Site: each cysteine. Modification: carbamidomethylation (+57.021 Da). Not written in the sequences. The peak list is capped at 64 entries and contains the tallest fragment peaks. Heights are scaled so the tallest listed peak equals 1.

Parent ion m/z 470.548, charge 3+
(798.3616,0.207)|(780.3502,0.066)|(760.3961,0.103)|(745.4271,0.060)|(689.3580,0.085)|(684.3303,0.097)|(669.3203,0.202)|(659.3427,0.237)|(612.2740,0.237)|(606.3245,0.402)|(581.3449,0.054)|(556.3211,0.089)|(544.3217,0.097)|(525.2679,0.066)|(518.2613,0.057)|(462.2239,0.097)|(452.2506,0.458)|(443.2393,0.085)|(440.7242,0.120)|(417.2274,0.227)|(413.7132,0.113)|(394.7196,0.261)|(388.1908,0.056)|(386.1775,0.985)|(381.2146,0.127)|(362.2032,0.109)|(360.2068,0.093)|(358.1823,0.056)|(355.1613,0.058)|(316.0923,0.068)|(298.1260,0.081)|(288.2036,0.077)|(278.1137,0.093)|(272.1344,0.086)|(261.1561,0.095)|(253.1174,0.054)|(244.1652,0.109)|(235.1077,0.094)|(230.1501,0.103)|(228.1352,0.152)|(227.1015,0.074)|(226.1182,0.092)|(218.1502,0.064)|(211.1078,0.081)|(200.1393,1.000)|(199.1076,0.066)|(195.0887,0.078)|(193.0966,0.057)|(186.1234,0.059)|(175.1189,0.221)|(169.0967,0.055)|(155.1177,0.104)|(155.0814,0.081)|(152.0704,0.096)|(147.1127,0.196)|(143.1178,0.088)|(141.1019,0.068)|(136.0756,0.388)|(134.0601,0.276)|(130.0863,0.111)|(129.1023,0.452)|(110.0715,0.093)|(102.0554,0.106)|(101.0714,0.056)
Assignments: 147.1127 y_1, 261.1561 y_2, 362.2032 y_3, 525.2679 y_4, 669.3203 y_6, 798.3616 y_7, 272.1344 b_2, 386.1775 b_3, 612.2740 b_5, 129.1023 y_1-H2O, 130.0863 y_1-NH3, 780.3502 y_7-H2O, 298.1260 b_5-NH3^2+, 358.1823 a_3, 102.0554 imm E, 136.0756 imm Y
Call: RDNPEEGSYTNK (99%)
PTMs: none
Formula: C57H88N18O24
Theoretical neutral mass: 1408.6219 Da
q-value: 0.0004

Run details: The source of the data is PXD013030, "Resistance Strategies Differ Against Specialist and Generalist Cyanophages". The sample: organism: Synechococcus; treatment: cyanophage infection. The sample was digested using trypsin. Setup: Q Exactive, HCD.